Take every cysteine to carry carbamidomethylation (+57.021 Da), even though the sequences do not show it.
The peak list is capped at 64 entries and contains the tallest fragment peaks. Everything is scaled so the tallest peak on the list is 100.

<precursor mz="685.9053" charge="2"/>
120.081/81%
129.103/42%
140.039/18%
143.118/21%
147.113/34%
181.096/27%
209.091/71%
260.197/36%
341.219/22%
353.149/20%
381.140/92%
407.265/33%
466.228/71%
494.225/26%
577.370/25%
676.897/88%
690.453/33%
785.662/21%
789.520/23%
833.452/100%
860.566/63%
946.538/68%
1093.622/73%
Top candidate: QPDGLAVLGIFLK
Certainty: very high, 99%
Modified residues: none; Theoretical neutral mass: 1369.7969 Da; Precursor mass error: -0.6 ppm; Organism: Homo sapiens; Measured neutral mass: 1369.796 Da
Marked peaks: 147.113 y1, 260.197 y2, 407.265 y3, 577.370 y5, 690.453 y6, 789.520 y7, 860.566 y8, 129.103 y1-H2O, 209.091 b2-NH3, 381.140 b4-NH3, 494.225 b5-NH3, 833.452 b9-H2O, 946.538 b10-H2O, 676.897 parent-H2O++, 341.219 int(GLAV), 120.081 Imm-F

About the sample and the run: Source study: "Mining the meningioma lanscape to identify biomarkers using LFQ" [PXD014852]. Sample species: Homo sapiens. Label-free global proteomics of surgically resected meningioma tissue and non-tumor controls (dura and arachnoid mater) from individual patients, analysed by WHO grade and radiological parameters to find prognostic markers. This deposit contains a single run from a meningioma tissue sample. The sample: material: brain tumor tissue; clinical group: meningioma. Protease for the digest: trypsin. Fragmentation by HCD; spectra measured on Q Exactive.